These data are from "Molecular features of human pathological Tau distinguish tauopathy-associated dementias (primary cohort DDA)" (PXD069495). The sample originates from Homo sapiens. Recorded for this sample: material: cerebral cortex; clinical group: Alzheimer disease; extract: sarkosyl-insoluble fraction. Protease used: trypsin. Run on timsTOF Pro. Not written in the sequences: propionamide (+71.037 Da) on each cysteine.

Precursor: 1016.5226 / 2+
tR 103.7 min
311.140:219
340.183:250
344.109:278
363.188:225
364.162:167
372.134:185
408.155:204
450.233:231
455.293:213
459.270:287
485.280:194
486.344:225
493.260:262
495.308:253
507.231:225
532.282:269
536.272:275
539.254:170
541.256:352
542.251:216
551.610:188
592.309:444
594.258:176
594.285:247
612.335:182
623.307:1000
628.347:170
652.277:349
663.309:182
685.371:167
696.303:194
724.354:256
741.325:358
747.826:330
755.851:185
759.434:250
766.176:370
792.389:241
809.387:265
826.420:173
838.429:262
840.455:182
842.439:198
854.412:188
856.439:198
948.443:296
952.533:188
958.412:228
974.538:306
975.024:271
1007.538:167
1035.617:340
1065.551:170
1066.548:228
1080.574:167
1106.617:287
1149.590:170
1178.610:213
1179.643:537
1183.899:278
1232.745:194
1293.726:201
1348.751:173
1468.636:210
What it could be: {"EVYFMAIIDILTPYDTK": "probable"}
Mods: none
Monoisotopic mass: 2031.0275 Da
Precursor error: +1.6 ppm
Explained intensity: 18%
Cleavages seen: 7 of 16
Source protein: Phosphatidylinositol 5-phosphate 4-kinase type-2 beta (PIP4K2B, P78356)
Species: Homo sapiens
Observed mass: 2031.031 Da
Order not fixed by the main ion series: E1-F4, M5-A6, D9-L11, P13-Y14, D15-K17
Fragment assignments: 363.188 y3 | 539.254 b4 | 623.307 y5 | 652.277 b5-H2O | 724.354 y6 | 741.325 b6 | 826.420 a7 | 854.412 b7 | 1065.551 y9